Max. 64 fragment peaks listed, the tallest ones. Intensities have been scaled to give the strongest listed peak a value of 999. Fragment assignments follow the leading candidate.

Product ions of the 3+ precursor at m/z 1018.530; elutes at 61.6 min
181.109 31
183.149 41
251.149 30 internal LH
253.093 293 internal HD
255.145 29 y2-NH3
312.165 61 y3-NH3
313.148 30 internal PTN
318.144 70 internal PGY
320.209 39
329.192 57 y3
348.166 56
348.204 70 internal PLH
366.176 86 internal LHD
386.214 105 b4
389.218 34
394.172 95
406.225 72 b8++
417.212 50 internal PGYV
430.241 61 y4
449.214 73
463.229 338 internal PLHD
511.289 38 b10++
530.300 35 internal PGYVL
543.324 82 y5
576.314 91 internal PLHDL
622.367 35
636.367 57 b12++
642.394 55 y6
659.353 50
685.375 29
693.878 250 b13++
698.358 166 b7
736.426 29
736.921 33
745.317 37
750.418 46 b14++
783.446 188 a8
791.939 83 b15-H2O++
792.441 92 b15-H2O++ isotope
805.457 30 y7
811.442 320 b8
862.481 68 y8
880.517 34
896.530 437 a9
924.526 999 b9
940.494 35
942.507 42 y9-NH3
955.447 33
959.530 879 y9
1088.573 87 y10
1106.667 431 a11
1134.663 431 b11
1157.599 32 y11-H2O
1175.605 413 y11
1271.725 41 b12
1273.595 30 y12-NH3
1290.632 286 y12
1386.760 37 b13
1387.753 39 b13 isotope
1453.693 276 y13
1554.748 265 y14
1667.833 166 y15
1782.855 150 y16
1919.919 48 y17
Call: GTARPTNLLPLHDLTYDSEPGYVLTGPR
Estimated confidence: 0.99
Chemical formula: C136H213N37O43
Cleavages seen: 20 of 27
Neutral mass: 3052.568 Da
Residues whose order the peaks leave open: G1-R4, P5-N7, G26-R28

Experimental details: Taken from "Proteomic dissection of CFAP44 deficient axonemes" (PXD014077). The sample originates from Leishmania mexicana MHOM/GT/2001/U1103. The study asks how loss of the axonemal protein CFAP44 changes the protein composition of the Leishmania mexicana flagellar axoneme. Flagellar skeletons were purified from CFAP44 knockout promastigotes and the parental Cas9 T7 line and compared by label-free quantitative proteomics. Recorded for this sample: strain: MHOM/GT/2001/U1103 Cas9 T7; material: flagellar skeletons (axonemes) of promastigotes; genotype: parental (Cas9 T7); extract: detergent- and salt-insoluble flagellar skeleton fraction. Digestion protease: trypsin. The instrument in this experiment was Q Exactive; ions were fragmented by HCD.